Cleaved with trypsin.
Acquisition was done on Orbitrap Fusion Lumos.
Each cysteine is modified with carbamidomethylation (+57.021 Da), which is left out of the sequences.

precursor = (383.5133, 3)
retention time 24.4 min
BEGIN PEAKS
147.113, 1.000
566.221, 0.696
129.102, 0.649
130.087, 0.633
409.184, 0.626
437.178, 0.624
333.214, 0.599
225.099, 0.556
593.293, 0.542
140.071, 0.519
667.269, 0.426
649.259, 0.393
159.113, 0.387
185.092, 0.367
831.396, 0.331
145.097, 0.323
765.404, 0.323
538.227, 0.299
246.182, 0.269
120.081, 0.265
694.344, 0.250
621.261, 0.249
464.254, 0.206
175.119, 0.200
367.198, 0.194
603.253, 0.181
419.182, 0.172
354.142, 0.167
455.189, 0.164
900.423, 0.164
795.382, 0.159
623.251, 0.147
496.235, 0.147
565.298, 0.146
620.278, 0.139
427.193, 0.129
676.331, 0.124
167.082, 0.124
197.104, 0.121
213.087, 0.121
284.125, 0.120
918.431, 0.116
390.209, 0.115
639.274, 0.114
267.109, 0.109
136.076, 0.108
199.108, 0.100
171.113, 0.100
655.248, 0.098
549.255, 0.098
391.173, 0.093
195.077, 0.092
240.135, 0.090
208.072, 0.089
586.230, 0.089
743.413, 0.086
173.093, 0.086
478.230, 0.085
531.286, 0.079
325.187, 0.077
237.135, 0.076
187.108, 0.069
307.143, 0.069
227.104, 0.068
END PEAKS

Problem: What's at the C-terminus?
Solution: K = lysine.

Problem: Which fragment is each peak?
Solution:
mz,ion
147.11,y1
246.18,y2
333.21,y3
464.25,y4
565.30,y5
694.34,y6
831.40,y7
918.43,y8
455.19,b4
129.10,y1-18
130.09,y1-17
676.33,y6-18
900.42,y8-18
213.09,b2-18
437.18,b4-18
566.22,b5-18
667.27,b6-18
427.19,a4
354.14,int(SHE)

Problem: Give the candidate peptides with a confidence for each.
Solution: ETSHETMSVK
Certainty: confident